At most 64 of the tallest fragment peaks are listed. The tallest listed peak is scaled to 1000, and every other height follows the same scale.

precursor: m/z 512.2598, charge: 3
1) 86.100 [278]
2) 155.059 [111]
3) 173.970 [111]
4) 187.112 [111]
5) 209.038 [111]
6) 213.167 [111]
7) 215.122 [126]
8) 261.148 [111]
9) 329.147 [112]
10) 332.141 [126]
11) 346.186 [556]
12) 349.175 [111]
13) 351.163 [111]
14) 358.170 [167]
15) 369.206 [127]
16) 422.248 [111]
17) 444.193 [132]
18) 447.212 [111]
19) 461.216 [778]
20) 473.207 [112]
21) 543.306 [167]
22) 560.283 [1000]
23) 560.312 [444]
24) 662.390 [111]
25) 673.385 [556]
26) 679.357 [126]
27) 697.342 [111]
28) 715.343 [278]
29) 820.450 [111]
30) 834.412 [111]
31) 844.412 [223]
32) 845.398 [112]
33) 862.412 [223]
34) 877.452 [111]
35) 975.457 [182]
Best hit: ELGSVNDFIVDGNR (confidence 0.60)
Fragment annotation:
y5 560.283
y4 461.216
y3 346.186
GSVN internal 358.170
y4-NH3 444.193
VND internal 329.147

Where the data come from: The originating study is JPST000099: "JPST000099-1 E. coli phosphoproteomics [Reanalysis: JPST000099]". The sample was taken from Escherichia coli. Sample conditions: extract: phosphopeptide enrichment. Digestion enzyme: trypsin. Acquired on TripleTOF 5600.